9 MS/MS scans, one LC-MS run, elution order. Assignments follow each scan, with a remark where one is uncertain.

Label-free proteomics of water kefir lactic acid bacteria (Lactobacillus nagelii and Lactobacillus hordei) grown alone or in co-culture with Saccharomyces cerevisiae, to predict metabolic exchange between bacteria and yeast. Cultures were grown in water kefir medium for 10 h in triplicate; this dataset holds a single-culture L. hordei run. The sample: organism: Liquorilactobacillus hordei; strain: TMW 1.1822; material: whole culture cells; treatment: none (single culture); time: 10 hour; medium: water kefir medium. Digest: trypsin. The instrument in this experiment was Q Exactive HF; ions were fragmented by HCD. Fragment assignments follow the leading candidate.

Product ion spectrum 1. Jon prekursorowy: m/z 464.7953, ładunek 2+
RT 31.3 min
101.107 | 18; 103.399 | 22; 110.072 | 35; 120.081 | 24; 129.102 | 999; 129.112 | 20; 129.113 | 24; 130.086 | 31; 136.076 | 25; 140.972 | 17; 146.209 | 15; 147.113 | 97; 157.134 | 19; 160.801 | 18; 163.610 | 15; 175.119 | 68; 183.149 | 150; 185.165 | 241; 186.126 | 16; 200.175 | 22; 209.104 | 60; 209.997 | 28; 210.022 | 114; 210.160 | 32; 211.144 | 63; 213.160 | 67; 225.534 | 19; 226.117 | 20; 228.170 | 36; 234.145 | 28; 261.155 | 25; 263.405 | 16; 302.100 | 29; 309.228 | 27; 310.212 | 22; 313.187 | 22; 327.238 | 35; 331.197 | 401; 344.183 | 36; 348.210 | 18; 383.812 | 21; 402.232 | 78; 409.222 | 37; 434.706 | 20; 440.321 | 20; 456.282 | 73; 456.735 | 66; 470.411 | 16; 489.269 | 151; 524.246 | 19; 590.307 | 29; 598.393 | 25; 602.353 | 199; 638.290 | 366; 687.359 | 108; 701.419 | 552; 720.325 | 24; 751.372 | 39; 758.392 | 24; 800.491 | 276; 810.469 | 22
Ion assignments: y1 +K = 147.113, y4 +SAP = 402.232, y7 +SIV = 701.419, y8 +V = 800.491, b2 +KV = 228.170, y1-H2O = 129.102, y1-NH3 = 130.086, b2-H2O = 210.160, b2-NH3 = 211.144, a1 = 101.107, a2 = 200.175, prec-NH3²⁺ = 456.282
Candidates:
1) KVSIVSAPK: very weak, 35%
2) KVSIVASPK: very weak, 15%
3) anything else: weak, 50%
The order of two neighbouring residues is in doubt.

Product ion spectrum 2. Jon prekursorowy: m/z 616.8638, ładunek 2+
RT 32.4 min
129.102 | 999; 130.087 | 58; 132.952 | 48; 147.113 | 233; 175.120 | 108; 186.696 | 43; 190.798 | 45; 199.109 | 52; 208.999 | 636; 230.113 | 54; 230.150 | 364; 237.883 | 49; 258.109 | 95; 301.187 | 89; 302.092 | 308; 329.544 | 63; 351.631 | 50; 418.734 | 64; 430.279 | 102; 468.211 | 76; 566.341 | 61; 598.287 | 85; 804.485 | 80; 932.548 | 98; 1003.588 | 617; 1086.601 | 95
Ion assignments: y1 +K = 147.113, y7 = 804.485, y8 +Q = 932.548, y9 +A = 1003.588, y10²⁺ +K = 566.341, b2 +TK = 230.150, b3 +A = 301.187, b10 = 1086.601, y1-H2O = 129.102, y1-NH3 = 130.087
Candidates:
1) TKAQTQITTIK: strong, 95%
Mods: none; Precursor mass error: -0.4 ppm; Matched intensity: 59%; Taxon: Liquorilactobacillus hordei

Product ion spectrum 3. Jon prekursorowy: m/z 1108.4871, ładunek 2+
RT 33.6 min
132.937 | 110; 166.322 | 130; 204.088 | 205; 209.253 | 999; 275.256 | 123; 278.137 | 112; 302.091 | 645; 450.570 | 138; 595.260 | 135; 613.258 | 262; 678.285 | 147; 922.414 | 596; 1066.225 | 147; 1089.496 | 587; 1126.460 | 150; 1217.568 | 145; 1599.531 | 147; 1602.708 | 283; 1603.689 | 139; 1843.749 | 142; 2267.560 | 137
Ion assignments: -
Candidates: no reliable match

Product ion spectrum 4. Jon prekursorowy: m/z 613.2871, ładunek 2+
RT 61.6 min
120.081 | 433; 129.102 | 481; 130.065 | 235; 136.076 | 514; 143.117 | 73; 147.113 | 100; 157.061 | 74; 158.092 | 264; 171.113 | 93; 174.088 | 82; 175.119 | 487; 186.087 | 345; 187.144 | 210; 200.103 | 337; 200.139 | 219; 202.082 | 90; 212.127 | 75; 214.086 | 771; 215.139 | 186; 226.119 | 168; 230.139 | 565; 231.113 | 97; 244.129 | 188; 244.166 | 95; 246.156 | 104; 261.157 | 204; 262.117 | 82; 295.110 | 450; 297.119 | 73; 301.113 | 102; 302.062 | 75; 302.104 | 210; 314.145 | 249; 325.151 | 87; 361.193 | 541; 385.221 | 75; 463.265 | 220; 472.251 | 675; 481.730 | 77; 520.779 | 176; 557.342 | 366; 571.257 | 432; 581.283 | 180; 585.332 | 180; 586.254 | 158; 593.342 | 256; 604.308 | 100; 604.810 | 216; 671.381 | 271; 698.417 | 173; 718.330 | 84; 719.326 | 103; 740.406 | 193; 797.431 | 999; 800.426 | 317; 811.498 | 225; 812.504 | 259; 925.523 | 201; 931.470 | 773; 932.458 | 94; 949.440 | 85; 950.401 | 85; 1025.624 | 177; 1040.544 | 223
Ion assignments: y1 +R = 175.119, y2 +A = 246.156, y5 +PTI = 557.342, y6 +N = 671.381, y7 +E = 800.426, y8 +M = 931.470, b2 +FM[Oxidation] = 295.110, y1-NH3 = 158.092, b2-CH4SO = 231.113, immonium F = 120.081
Candidates:
1) FM[Oxidation]MENPTIAR: strong, 95%
Mods: oxidation on M2; Precursor mass error: -2.8 ppm; Matched intensity: 23%; Taxon: Liquorilactobacillus hordei
Probable second peptide in the scan: AQNVIILPNNK (2+), giving y1 = 147.113, b2 = 200.103, y2 = 261.157, b3 = 314.145, y4 = 472.251, y5 = 585.332, y6 = 698.417

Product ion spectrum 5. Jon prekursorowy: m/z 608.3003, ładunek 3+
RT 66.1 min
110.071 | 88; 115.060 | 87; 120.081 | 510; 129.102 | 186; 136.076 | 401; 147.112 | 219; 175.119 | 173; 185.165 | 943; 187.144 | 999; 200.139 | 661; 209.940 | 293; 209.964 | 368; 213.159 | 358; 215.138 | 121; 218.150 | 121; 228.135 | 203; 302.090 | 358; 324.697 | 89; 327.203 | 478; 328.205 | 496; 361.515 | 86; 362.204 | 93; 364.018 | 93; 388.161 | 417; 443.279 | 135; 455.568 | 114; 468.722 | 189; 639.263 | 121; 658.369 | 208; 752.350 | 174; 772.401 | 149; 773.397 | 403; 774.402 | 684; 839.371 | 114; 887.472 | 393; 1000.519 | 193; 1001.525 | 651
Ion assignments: y1 +K = 147.112, y5 = 639.263, y6 +L = 752.350, y7 +S = 839.371, y8²⁺ +P = 468.722, b2 +TI = 215.138, b8 = 887.472, y1-H2O = 129.102, a2 = 187.144, int(SYH) = 388.161, immonium H = 110.071, immonium Y = 136.076
Candidates:
1) TISYHIATPSLSEM[Oxidation]EK: strong, 90%
Mods: oxidation on M14; Precursor mass error: -1.5 ppm; Matched intensity: 30%; Taxon: Liquorilactobacillus hordei

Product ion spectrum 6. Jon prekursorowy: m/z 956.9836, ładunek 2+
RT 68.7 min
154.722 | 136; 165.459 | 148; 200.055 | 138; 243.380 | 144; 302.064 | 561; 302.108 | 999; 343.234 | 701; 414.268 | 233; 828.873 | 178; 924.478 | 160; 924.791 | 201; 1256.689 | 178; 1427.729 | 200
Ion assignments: y3 +PVK = 343.234, y4 +A = 414.268, y12 = 1256.689, y14 +GN = 1427.729
Candidates:
1) EDIQGNSQNLDTLAAPVK: weak, 60%
2) anything else: weak, 40%

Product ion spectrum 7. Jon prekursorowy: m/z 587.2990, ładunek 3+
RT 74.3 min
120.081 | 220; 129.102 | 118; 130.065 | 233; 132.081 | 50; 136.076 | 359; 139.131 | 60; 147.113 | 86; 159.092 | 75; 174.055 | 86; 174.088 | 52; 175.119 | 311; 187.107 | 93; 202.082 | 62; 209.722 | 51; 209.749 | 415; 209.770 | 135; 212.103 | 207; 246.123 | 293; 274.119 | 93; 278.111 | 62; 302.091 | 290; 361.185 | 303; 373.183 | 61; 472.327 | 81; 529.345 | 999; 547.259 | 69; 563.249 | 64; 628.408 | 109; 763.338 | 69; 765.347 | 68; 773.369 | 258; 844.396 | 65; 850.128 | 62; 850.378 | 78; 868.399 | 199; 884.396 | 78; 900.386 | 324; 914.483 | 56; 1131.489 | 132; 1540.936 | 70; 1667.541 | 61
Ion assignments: -
Candidates: unidentified

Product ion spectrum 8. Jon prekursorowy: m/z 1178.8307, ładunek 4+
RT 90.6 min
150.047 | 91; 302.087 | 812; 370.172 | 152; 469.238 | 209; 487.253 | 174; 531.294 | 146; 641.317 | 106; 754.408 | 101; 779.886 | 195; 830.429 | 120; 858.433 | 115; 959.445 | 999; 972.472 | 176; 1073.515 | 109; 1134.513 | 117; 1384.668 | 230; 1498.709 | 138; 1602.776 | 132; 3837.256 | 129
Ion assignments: -
Candidates: none found

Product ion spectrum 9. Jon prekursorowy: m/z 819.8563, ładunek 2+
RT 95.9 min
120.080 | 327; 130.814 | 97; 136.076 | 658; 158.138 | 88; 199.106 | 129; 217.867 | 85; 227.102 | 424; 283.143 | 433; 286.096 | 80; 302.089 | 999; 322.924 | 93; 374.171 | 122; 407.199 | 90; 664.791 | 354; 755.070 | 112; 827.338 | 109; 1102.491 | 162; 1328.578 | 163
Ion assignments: y7 = 827.338, y9 +FQ = 1102.491, y11 +PE = 1328.578, y11²⁺ = 664.791, a2 = 283.143, int(PE-CO) = 199.106, int(PE) = 227.102, int(FPE) = 374.171, immonium F = 120.080, immonium Y = 136.076
Candidates:
1) YFPEFQNFAMGC[Carbamidomethyl]K: moderate, 80%
2) anything else: very weak, 20%